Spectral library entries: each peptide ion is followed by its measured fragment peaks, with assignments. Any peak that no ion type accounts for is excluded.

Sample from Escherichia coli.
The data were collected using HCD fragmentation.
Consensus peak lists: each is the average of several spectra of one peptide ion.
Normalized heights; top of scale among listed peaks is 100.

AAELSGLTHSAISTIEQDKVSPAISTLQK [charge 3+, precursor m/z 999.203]
'244.129' '12' (a3+)
'257.161' '14' (y2-H2O+)
'272.124' '60' (b3+)
'275.171' '26' (y2+)
'385.206' '18' (b4+)
'388.255' '17' (y3+)
'489.303' '15' (y4+)
'576.335' '39' (y5+)
'586.355' '23' (y11++)
'642.346' '16' (b7+)
'725.385' '9' (b8-H2O+)
'743.392' '12' (b8+)
'772.418' '14' (y14++)
'857.509' '67' (y8+)
'862.438' '11' (b9-H2O+)
'908.829' '22' (y26+++)
'923.003' '16' (y17++)
'944.540' '100' (y9+)
'951.848' '17' (y27+++)
'993.204' '34' (prec-H2O+++)
'1018.023' '14' (b20-NH3++)
'1026.538' '37' (b20++)
'1043.610' '59' (y10+)
'1058.579' '32' (y20++)
'1070.050' '28' (b21++)
'1127.111' '43' (y21++)
'1151.606' '46' (b12+)
'1154.088' '19' (b23++)
'1177.633' '56' (y22++)
'1262.691' '33' (y24++)
'1286.722' '26' (y12+)
'1296.171' '15' (b26-NH3++)
'1306.204' '49' (y25++)
'1321.674' '15' (b14-H2O+)
'1339.687' '15' (b14+)
'1362.740' '16' (y26++)
'1434.762' '17' (b15-H2O+)
'1543.832' '21' (y14+)
'1581.818' '27' (b16+)
'1824.898' '19' (b18+)
P(correct): 99%

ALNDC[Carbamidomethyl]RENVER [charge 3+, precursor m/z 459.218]
'102.055' '8' (imm(E))
'112.087' '3' (imm(R-NH3))
'133.043' '6' (imm(C(cam)))
'157.134' '78' (a2+)
'158.092' '4' (y1-NH3+)
'175.119' '33' (y1+)
'185.128' '16' (b2+)
'228.134' '5' (int(LN))
'230.077' '2' (int(ND))
'287.135' '3' (y2-NH3+)
'304.161' '4' (y2+)
'401.713' '3' (y6++)
'403.231' '4' (y3+)
'473.215' '4' (y7-NH3++)
'481.727' '66' (y7++)
'517.273' '4' (y4+)
'530.729' '2' (y8-NH3++)
'539.241' '15' (y8++)
'587.256' '2' (y9-H2O++)
'587.749' '19' (y9-NH3++)
'596.262' '100' (y9++)
'644.290' '4' (y10-NH3++)
'646.315' '5' (y5+)
'652.803' '13' (y10++)
'945.418' '2' (y7-NH3+)
P(correct): 99%

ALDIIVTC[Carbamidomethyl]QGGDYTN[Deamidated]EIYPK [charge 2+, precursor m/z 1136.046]
'157.134' '9' (a2+)
'185.129' '15' (b2+)
'185.165' '3' (int(IV-CO))
'199.181' '4' (int(II-CO))
'201.124' '18' (int(VT))
'213.160' '5' (int(IV))
'226.155' '9' (y2-H2O+)
'227.176' '7' (int(II))
'244.166' '67' (y2+)
'262.086' '3' (int(TC[Carbamidomethyl]))
'289.097' '3' (int(C[Carbamidomethyl]Q))
'300.155' '100' (b3+)
'314.208' '4' (int(IVT))
'385.245' '46' (a4+)
'407.229' '39' (y3+)
'413.240' '97' (b4+)
'441.272' '7' (int(DIIV))
'455.288' '4' (int(LDII))
'498.329' '15' (a5+)
'520.314' '11' (y4+)
'526.324' '38' (b5+)
'597.399' '3' (a6+)
'625.393' '15' (b6+)
'649.356' '27' (y5+)
'708.431' '3' (b7-H2O+)
'726.442' '6' (b7+)
'764.385' '21' (y6+)
'865.438' '11' (y7+)
'1028.494' '16' (y8+)
'1071.548' '3' (b10+)
'1143.518' '6' (y9+)
'1200.544' '12' (y10+)
'1257.567' '35' (y11+)
'1367.614' '4' (y12-H2O+)
'1368.599' '13' (y12-NH3+)
'1385.616' '12' (y12+)
'1528.632' '5' (y13-NH3+)
'1545.656' '25' (y13+)
'1628.695' '4' (y14-H2O+)
'1629.689' '5' (y14-NH3+)
'1646.706' '61' (y14+)
'1727.764' '3' (y15-H2O+)
'1728.759' '5' (y15-NH3+)
'1745.774' '40' (y15+)
'1858.859' '11' (y16+)
P(correct): 99%

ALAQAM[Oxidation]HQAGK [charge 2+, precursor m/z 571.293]
'101.071' '12' (imm(Q))
'110.071' '31' (imm(H))
'129.102' '63' (y1-H2O+)
'130.086' '25' (y1-NH3+)
'147.113' '51' (y1+)
'157.134' '100' (a2+)
'185.128' '62' (b2+)
'186.123' '8' (y2-H2O+)
'187.108' '7' (y2-NH3+)
'204.134' '23' (y2+)
'256.166' '9' (b3+)
'271.140' '9' (int(AQA))
'275.172' '12' (y3+)
'385.220' '8' (y4-H2O+)
'386.204' '11' (y4-NH3+)
'403.232' '9' (y4+)
'435.200' '8' (y8-NH3++)
'540.288' '20' (y5+)
'623.327' '11' (y6-CH4SO+)
'694.363' '18' (y7-CH4SO+)
'758.364' '13' (y7+)
'893.460' '16' (y9-CH4SO+)
'957.464' '10' (y9+)
P(correct): 99%